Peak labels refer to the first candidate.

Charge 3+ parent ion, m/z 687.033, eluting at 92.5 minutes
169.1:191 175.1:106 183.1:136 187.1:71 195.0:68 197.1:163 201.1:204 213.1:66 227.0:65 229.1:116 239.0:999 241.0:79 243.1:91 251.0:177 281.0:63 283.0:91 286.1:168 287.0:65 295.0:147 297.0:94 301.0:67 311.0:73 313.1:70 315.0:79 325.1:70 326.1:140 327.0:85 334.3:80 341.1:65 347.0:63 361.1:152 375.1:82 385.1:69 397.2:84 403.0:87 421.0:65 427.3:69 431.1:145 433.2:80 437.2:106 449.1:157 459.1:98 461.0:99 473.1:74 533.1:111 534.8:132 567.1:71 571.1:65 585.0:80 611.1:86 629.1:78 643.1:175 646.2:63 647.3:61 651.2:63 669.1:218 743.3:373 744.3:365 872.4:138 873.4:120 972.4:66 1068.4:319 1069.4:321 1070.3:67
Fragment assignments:
y1: 175.1
a2: 201.1
b2: 229.1
y4^2: 239.0
b3: 286.1
y3: 361.1
b8^2: 397.2
b4-H2O: 431.1
b4: 449.1
y4-NH3: 459.1
y5: 533.1
y10^2: 534.8
y6: 646.2
y7: 743.3
y8: 872.4
y19^2: 972.4
y10: 1068.4
Leading candidate: DLGYTGVSVVPVEPIGDSVR, probability 0.99
Modifications: none
Molecular formula: C91H147N23O31
Backbone bonds with an ion: 13 of 19
Protein match: Uncharacterized protein ORF192 (ORF192, F1D1L6)

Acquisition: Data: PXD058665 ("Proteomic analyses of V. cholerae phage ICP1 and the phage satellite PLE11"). Species listed for the study: Vibrio cholerae O1 biovar El Tor str. N16961 and Vibrio phage ICP1_2006_E. Sample details: strain: ICP1_2006_Dha_E deltaCRISPR deltacas2-3; material: purified ICP1 virions; genotype: PLE-negative host; treatment: infection with ICP1_2006_Dha_E deltaCRISPR deltacas2-3 at MOI 2.5. Enzyme used for proteolysis: trypsin. The instrument in this experiment was Orbitrap Fusion Lumos; ions were fragmented by HCD. Fragment tolerance: 0.5 m/z.